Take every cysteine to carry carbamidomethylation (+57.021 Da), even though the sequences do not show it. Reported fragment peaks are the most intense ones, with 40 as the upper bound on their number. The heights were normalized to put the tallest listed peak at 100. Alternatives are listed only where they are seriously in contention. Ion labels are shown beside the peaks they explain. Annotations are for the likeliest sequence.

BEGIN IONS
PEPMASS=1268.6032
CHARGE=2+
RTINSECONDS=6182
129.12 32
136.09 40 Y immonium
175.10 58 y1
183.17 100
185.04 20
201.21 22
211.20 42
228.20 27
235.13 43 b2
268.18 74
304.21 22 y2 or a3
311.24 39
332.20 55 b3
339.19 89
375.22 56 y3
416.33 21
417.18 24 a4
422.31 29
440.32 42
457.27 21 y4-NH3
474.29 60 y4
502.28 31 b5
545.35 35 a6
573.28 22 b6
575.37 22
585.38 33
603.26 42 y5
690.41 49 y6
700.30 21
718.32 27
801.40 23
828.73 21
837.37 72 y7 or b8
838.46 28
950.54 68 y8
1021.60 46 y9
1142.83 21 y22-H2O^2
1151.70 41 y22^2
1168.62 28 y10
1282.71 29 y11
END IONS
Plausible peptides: {"AYPLGATYDGSGTNFALFSEVAER": "very high"}
PTMs: none
Calculated monoisotopic mass: 2535.1918 Da
Error: +0.0 ppm
Intensity explained: 55%
From protein: Glycogen debranching enzyme GlgX (glgX, I7GFV2)
Precursor neutral mass: 2535.192 Da
Stretches of unproven order: A1-Y2, L4-G5, T7-T13, L17-F18, A22-E23

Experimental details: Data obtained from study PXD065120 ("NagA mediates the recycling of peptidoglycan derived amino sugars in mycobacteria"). The material is from Mycolicibacterium smegmatis. Recorded for this sample: material: whole cells; medium: Middlebrook 7H9; time: mid-exponential phase (OD600 0.8); genotype: wild type. The peptides result from digestion with trypsin. Data were collected on Orbitrap Fusion. Fragment m/z values are accurate only to about 0.5.